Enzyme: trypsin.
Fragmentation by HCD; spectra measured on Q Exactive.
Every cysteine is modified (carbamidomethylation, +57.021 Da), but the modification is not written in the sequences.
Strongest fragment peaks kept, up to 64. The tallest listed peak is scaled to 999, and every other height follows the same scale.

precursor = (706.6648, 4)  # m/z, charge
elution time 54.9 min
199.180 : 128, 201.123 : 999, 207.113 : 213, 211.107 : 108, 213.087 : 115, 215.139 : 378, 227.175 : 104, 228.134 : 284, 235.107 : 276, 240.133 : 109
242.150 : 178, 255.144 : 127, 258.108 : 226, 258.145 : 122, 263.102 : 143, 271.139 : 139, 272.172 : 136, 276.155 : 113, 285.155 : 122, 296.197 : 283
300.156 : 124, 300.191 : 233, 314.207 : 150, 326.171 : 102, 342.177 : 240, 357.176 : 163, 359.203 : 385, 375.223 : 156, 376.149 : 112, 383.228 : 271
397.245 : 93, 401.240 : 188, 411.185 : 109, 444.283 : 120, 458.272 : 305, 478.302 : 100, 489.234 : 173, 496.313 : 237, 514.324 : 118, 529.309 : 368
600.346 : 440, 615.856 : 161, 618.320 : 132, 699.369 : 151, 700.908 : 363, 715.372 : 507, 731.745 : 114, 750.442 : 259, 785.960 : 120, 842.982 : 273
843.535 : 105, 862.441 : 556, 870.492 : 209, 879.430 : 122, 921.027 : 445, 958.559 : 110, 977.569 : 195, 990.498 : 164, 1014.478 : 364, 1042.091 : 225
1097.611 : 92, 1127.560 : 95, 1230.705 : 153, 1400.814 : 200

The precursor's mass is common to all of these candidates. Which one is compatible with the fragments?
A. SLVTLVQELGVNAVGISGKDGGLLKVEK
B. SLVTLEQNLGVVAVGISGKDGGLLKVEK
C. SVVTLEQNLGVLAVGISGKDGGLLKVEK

A = SLVTLVQELGVNAVGISGKDGGLLKVEK.

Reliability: 99%
Fragment matches: 276.16 y2, 375.22 y3, 843.54 y8, 958.56 y9, 1230.71 y12, 615.86 y12++, 1400.81 y14, 700.91 y14++, 750.44 y15++, 785.96 y16++, 842.98 y17++, 921.03 y19++, 977.57 y20++, 1042.09 y21++, 201.12 b2, 300.19 b3, 401.24 b4, 514.32 b5, 870.49 b8, 258.15 y2-H2O, 1097.61 y22-NH3++, 383.23 b4-H2O, 496.31 b5-H2O, 228.13 int AVG, 271.14 int GVN, 285.16 int VNA, 296.20 int LVT-H2O, 300.16 int ELG, 314.21 int LVT, 342.18 int GVNA, 357.18 int VQE
Likely co-fragmented peptide: YPDLPIEGELQFDAAVSPR/3 at m/z 706.36, with 272.17 y2, 359.20 y3, 376.15 b3, 458.27 y4, 489.23 b4, 529.31 y5, 600.35 y6, 699.37 b6, 715.37 y7, 862.44 y8, 990.50 y9, 1014.48 b9, 1127.56 b10